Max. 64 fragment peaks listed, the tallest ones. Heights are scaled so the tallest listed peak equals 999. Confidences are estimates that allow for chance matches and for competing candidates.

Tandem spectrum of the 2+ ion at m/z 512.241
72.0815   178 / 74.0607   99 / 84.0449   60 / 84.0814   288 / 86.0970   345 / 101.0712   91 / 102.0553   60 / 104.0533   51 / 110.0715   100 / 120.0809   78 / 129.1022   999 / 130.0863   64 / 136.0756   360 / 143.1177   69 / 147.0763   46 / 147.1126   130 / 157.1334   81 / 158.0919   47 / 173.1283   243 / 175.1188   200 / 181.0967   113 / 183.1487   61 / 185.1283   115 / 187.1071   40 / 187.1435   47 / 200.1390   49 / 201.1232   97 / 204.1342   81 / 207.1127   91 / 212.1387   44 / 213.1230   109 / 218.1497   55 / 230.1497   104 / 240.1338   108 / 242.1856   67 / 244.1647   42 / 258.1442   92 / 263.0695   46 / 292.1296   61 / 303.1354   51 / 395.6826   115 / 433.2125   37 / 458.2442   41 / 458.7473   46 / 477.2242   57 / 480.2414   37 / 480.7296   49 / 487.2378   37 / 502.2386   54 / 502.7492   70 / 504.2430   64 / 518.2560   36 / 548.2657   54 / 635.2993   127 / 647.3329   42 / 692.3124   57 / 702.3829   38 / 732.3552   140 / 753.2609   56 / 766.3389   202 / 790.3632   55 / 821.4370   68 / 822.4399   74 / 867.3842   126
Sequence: (+57.02)-VTMSAGTDGK - probable, 90%
Modified residues: carbamidomethylation on the N-terminus | Calculated mass: 1022.4703 Da | Matched intensity: 42% | Backbone bonds with an ion: 7 of 9 | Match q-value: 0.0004 | Order not shown by the fragments: G6-D8
Labelled peaks: 129.10 a1, 84.08 immonium K-NH3, 766.34 y8, 72.08 immonium V, 147.11 y1, 635.30 y7, 867.38 y9, 240.13 b2-H2O, 230.15 a2, 74.06 immonium T, 258.14 b2, 204.13 y2, 130.09 y1-NH3, 477.22 y5, 548.27 y6, 104.05 immonium M, 187.11 y2-NH3

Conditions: Experimental condition: organism: Synechococcus; treatment: cyanophage infection. Peptides were produced with trypsin as the protease. The spectra come from Q Exactive, and fragmentation was by HCD.